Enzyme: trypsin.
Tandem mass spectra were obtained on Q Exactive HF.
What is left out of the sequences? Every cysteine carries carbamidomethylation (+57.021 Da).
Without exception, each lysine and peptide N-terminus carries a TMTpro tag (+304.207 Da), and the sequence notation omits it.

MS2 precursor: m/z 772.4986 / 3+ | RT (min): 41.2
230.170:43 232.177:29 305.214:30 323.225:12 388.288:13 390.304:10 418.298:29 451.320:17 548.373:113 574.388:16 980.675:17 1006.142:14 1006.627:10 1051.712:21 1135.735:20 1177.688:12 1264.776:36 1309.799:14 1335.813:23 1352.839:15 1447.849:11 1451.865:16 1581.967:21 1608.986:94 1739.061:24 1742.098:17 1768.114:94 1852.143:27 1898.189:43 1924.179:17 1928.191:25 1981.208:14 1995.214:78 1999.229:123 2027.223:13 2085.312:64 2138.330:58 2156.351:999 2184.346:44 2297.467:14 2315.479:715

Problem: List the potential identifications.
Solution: LGVKEEAKPK
Certainty: 99%

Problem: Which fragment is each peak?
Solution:
305.214 → whole tag
390.304 → a1
418.298 → b1
451.320 → y1
548.373 → y2
574.388 → b3
980.675 → y3
1051.712 → y4
1135.735 → b5
1264.776 → b6
1309.799 → y6
1335.813 → b7
1742.098 → y7
1768.114 → b8
1898.189 → y9
2315.479 → p

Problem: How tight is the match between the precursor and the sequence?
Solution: A theoretical m/z of 772.4983 puts the error at +0.4 ppm.

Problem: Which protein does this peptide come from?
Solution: Neurofilament heavy polypeptide (Nefh, P16884), residues 962 to 971.